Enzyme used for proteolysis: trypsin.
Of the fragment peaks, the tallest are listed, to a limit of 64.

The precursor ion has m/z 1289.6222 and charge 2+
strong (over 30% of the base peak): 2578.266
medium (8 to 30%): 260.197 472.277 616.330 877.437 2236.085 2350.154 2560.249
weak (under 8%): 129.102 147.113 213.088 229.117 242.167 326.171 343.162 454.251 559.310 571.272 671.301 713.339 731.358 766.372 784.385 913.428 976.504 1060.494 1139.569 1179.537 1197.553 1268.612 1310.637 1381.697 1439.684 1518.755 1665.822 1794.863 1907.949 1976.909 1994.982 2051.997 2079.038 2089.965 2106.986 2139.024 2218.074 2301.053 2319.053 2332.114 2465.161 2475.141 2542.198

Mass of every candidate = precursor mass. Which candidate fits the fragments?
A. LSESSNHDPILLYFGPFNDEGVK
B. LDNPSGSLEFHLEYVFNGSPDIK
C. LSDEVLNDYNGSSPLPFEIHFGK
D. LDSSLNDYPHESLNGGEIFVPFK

(B)
b and y ion matches: 2 for A, 31 for B, 2 for C and 4 for D.

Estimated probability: 99%
Peak identities:
2236.09 → y20
2350.15 → y21
472.28 → y4
260.20 → y2
616.33 → y6
877.44 → y8
1518.76 → y13
1197.55 → b11
1268.61 → y11
1139.57 → y10
1381.70 → y12
2332.11 → y21-H2O
1310.64 → b12
1439.68 → b13
2218.07 → y20-H2O
976.50 → y9
2052.00 → y18
1665.82 → y14
2319.05 → b21
913.43 → b9
2465.16 → y22
343.16 → b3
559.31 → y5
1060.49 → b10
213.09 → internal PD
129.10 → y1-H2O
147.11 → y1
784.39 → b8
1794.86 → y15
2139.02 → y19
671.30 → b7
1994.98 → y17
2301.05 → b21-H2O
2089.97 → b19-NH3
229.12 → b2
326.17 → internal PDI
571.27 → internal PSGSLE
766.37 → b8-H2O
1907.95 → y16
713.34 → y7-NH3
1179.54 → b11-H2O
2106.99 → b19